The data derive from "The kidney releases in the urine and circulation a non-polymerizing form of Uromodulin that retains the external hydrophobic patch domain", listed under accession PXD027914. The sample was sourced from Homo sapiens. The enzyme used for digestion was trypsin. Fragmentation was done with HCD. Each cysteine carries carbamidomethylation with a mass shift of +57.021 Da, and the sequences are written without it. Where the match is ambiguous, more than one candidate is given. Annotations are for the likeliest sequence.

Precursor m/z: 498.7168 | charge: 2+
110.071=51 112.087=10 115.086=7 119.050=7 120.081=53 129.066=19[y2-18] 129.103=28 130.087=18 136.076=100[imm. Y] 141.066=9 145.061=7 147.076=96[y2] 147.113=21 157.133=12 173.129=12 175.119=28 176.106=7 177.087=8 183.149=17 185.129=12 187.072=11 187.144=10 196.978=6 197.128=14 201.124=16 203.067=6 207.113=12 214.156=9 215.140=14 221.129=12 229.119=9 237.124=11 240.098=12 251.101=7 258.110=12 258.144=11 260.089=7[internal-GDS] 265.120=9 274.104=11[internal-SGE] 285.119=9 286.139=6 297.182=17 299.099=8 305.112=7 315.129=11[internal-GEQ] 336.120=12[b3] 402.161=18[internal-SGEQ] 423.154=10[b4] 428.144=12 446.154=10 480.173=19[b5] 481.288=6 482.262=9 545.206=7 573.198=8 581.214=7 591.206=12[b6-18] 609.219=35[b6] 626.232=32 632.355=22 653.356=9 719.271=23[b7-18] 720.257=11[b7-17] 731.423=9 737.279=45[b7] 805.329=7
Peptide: YGDSGEQIAG 99%
Formula: C41H61N11O18
Monoisotopic mass: 995.4196 Da
Error: -0.6 ppm
Cleavages seen: 6 of 9
Protein match: Lysosomal protective protein (CTSA, P10619)
Cleavage: one end was not made by the enzyme